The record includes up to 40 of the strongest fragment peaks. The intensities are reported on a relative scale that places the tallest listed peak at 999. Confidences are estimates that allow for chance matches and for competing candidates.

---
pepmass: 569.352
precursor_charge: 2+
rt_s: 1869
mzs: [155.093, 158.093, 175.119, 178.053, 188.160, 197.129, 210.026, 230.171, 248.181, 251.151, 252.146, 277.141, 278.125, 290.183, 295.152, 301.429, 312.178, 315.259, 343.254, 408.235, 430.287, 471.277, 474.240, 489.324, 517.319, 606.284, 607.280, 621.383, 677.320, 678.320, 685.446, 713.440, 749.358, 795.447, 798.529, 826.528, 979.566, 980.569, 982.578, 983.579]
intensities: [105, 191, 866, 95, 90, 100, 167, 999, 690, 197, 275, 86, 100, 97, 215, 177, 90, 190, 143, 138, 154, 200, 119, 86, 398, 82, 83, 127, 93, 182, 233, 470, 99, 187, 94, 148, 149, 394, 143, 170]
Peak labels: 175.119 y1, 312.178 y2, 621.383 y5, 795.447 y7, 343.254 b1, 430.287 b2, 517.319 b3, 713.440 b5, 826.528 b6, 158.093 y1-NH3, 295.152 y2-NH3, 408.235 y3-NH3, 315.259 a1, 489.324 a3, 685.446 a5, 798.529 a6, 230.171 tag ion
Leading candidate: (tmt)-LSSPVLHR
ID confidence: 99%
Lower-ranked matches: none
Modified residues: a TMT 6/10/11-plex tag on the N-terminus
Explained intensity: 55%
Cleavages seen: 6 of 7
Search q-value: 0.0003
Species: Mus musculus
Observed mass: 1136.689 Da
Order not shown by the fragments: P4-V5

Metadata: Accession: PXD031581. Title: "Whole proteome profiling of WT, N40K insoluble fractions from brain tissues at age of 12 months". Taxon: Mus musculus. Sample conditions: run type: fraction series; material: hippocampus; time: 12 months of age; extract: RIPA-insoluble fraction (8 M urea, 2% SDS); tmt mix: wild type and N40K transgenic; fraction: 15. The digestion used trypsin. Instrument: Q Exactive HF; fragmentation: HCD.